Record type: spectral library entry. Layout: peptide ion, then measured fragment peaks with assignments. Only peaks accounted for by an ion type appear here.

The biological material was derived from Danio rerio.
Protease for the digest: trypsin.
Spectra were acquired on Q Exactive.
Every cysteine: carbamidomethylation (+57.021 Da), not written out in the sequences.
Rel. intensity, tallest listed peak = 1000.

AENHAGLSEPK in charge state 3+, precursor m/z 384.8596
#1 84.045 = 300 "E-H2O immonium"
#2 84.081 = 729 "K-NH3 immonium"
#3 86.097 = 1000 "L/I immonium"
#4 87.056 = 114 "N immonium"
#5 101.108 = 79 "K immonium"
#6 102.055 = 508 "E immonium"
#7 110.071 = 539 "H immonium"
#8 129.102 = 619 "y1-H2O"
#9 130.086 = 186 "y1-NH3"
#10 147.113 = 379 "y1"
#11 173.092 = 371 "a2"
#12 201.087 = 107 "b2"
#13 209.103 = 75 "int. HA"
#14 226.155 = 197 "y2-H2O"
#15 244.165 = 989 "y2"
#16 252.109 = 171 "int. NH"
#17 355.196 = 63 "y3-H2O"
#18 363.140 = 106 "int. ENH-H2O"
#19 381.150 = 65 "int. ENH"
#20 419.723 = 54 "y8(2+)"
#21 434.178 = 43 "b4-H2O"
#22 452.188 = 71 "b4"
#23 460.237 = 76 "y4"
#24 580.247 = 54 "b6"
#25 630.343 = 119 "y6"
#26 701.385 = 134 "y7"
Chance of being right: 99%

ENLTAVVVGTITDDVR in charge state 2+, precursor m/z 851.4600
#1 175.119 = 260 "y1"
#2 226.083 = 201 "b2-H2O"
#3 244.093 = 627 "b2"
#4 274.187 = 1000 "y2"
#5 339.166 = 159 "b3-H2O"
#6 357.177 = 151 "b3"
#7 389.216 = 272 "y3"
#8 440.215 = 173 "b4-H2O"
#9 511.250 = 315 "b5-H2O"
#10 529.262 = 170 "b5"
#11 605.288 = 124 "y5"
#12 610.320 = 146 "b6-H2O"
#13 611.305 = 138 "b6-NH3"
#14 628.330 = 200 "b6"
#15 710.376 = 107 "b7-NH3"
#16 819.417 = 181 "y7"
#17 876.441 = 962 "y8"
#18 975.509 = 860 "y9"
#19 1074.575 = 821 "y10"
#20 1173.647 = 449 "y11"
#21 1244.688 = 350 "y12"
#22 1345.726 = 220 "y13"
#23 1346.741 = 236 "y13 M+1"
Chance of being right: 90%

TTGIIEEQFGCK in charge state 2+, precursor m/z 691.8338
#1 101.071 = 146 "Q immonium"
#2 102.056 = 121 "E immonium"
#3 120.081 = 632 "F immonium"
#4 129.102 = 724 "y1-H2O"
#5 130.086 = 780 "y1-NH3"
#6 133.043 = 70 "C(cam) immonium"
#7 143.118 = 564 "int. GI-CO"
#8 147.113 = 311 "y1"
#9 159.076 = 106 "int. TG"
#10 171.112 = 179 "int. GI"
#11 175.107 = 589 "a2"
#12 185.092 = 392 "b2-H2O"
#13 203.102 = 464 "b2"
#14 242.113 = 1000 "b3-H2O"
#15 260.124 = 568 "b3"
#16 272.159 = 127 "int. TGI"
#17 307.143 = 201 "y2"
#18 345.213 = 366 "a4"
#19 355.197 = 91 "b4-H2O"
#20 364.164 = 428 "y3"
#21 373.208 = 195 "b4"
#22 511.233 = 438 "y4"
#23 622.265 = 128 "y5-NH3"
#24 639.289 = 139 "y5"
#25 768.333 = 292 "y6"
#26 879.363 = 107 "y7-H2O"
#27 897.374 = 533 "y7"
#28 1010.458 = 667 "y8"
#29 1180.563 = 312 "y10"
Chance of being right: 99%

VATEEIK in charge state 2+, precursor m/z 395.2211
#1 72.082 = 1000 "V immonium"
#2 74.061 = 36 "T immonium"
#3 84.045 = 17 "E-H2O immonium"
#4 84.081 = 26 "K-NH3 immonium"
#5 86.097 = 105 "L/I immonium"
#6 102.055 = 17 "E immonium"
#7 129.102 = 69 "y1-H2O"
#8 130.086 = 27 "y1-NH3"
#9 143.118 = 277 "a2"
#10 145.097 = 11 "int. AT-CO"
#11 147.113 = 77 "y1"
#12 155.082 = 13 "int. AT-H2O"
#13 171.113 = 116 "b2"
#14 173.092 = 23 "int. AT"
#15 203.103 = 16 "int. TE-CO"
#16 231.098 = 65 "int. TE"
#17 242.186 = 12 "y2-H2O"
#18 259.092 = 28 "int. EE"
#19 260.196 = 113 "y2"
#20 284.124 = 19 "int. ATE-H2O"
#21 302.136 = 11 "int. ATE"
#22 360.139 = 104 "int. TEE"
#23 371.228 = 33 "y3-H2O"
#24 389.239 = 30 "y3"
#25 431.177 = 52 "int. ATEE"
#26 473.226 = 14 "int. TEEI"
#27 500.272 = 11 "y4-H2O"
#28 518.282 = 27 "y4"
#29 619.329 = 86 "y5"
#30 672.357 = 31 "y6-H2O"
#31 690.366 = 49 "y6"
Chance of being right: 99%

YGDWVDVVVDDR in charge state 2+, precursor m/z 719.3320
#1 136.075 = 1000 "Y immonium"
#2 159.091 = 502 "W immonium"
#3 175.119 = 330 "y1"
#4 290.144 = 259 "y2"
#5 336.118 = 236 "b3"
#6 359.133 = 77 "int. GDW"
#7 603.307 = 137 "y5"
#8 702.378 = 154 "y6"
#9 817.401 = 401 "y7"
#10 916.470 = 229 "y8"
Chance of being right: 90%

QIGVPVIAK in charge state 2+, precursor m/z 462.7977
#1 70.066 = 302 "P immonium"
#2 72.082 = 655 "V immonium"
#3 84.045 = 118 "Q-NH3 immonium"
#4 84.081 = 127 "K-NH3 immonium"
#5 86.097 = 1000 "L/I immonium"
#6 101.071 = 90 "a1"
#7 129.102 = 463 "y1-H2O"
#8 130.086 = 81 "y1-NH3"
#9 147.113 = 191 "y1"
#10 169.133 = 172 "int. VP-CO"
#11 197.128 = 453 "int. VP"
#12 200.139 = 58 "y2-H2O"
#13 201.123 = 36 "y2-NH3"
#14 214.154 = 227 "a2"
#15 218.150 = 194 "y2"
#16 224.139 = 47 "b2-H2O"
#17 225.123 = 43 "b2-NH3"
#18 254.150 = 51 "int. GVP"
#19 264.181 = 24 "y5(2+)"
#20 281.161 = 37 "b3-H2O"
#21 299.172 = 22 "b3"
#22 310.211 = 120 "int. PVI"
#23 331.233 = 142 "y3"
#24 353.218 = 109 "int. GVPV"
#25 367.232 = 29 "int. IGVP"
#26 380.229 = 112 "b4-H2O"
#27 381.252 = 59 "int. PVIA"
#28 453.791 = 31 "precursor-H2O(2+)"
#29 527.354 = 340 "y5"
#30 576.350 = 90 "b6-H2O"
#31 683.444 = 117 "y7"
#32 689.430 = 29 "b7-H2O"
Chance of being right: 99%